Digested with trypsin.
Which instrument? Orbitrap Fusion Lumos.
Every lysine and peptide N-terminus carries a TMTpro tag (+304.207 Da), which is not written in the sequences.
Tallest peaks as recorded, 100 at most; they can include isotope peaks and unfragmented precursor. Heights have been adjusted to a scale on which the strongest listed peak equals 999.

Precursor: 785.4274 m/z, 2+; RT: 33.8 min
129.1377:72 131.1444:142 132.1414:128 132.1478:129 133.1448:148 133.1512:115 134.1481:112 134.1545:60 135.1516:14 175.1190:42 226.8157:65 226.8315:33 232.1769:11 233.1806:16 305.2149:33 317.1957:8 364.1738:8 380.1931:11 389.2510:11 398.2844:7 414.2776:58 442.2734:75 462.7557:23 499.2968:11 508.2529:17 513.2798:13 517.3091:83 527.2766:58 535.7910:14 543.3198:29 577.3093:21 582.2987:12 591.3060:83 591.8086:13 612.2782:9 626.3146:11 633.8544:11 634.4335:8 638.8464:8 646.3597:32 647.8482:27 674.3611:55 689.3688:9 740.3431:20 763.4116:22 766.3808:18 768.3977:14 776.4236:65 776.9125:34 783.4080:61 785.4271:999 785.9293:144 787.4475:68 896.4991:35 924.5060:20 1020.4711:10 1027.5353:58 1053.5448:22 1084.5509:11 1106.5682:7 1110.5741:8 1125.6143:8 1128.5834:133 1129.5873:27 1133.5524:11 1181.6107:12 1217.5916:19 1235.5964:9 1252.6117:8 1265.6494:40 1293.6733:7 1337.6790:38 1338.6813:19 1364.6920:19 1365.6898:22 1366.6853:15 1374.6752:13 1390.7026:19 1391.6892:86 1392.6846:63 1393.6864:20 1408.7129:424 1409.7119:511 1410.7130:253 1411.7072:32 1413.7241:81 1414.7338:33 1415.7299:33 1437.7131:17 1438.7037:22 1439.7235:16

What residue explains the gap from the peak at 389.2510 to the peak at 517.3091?
The gap amounts to 128.0581; the matching residue is glutamine (Q) at residue mass 128.0586.

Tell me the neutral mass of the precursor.
(m/z − 1.00728) × 2 = 1568.840 Da.

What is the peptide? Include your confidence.
HTMIHEQITR (99%)

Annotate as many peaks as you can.
175.1190 = y1, 389.2510 = y3, 517.3091 = y4, 783.4080 = y6, 896.4991 = y7, 1027.5353 = y8, 1128.5834 = y9, 442.2734 = b1, 543.3198 = b2, 674.3611 = b3, 787.4475 = b4, 924.5060 = b5, 462.7557 = b5++, 1053.5448 = b6, 527.2766 = b6++, 1181.6107 = b7, 591.3060 = b7++, 647.8482 = b8++, 499.2968 = y4-H2O, 766.3808 = y6-NH3, 1110.5741 = y9-H2O, 582.2987 = b7-H2O++, 638.8464 = b8-H2O++, 689.3688 = b9-H2O++, 414.2776 = a1, 776.4236 = precursor-H2O++, 776.9125 = precursor-NH3++, 785.4271 = precursor++, 380.1931 = int IHE, 508.2529 = int IHEQ, 305.2149 = whole tag, 129.1377 = reporter ion, 131.1444 = reporter ion, 132.1414 = reporter ion, 132.1478 = reporter ion, 133.1448 = reporter ion, 133.1512 = reporter ion, 134.1481 = reporter ion, 134.1545 = reporter ion, 135.1516 = reporter ion, 591.8086 = b7++ 13C, 785.9293 = precursor++ 13C, 1129.5873 = y9 13C

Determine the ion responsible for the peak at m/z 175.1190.
Ion: y1. m/z: 175.1190. Corresponds to the last residue (R), charge 1+.

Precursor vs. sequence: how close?
Compared with the calculated m/z (785.4282), the error amounts to -1.0 ppm.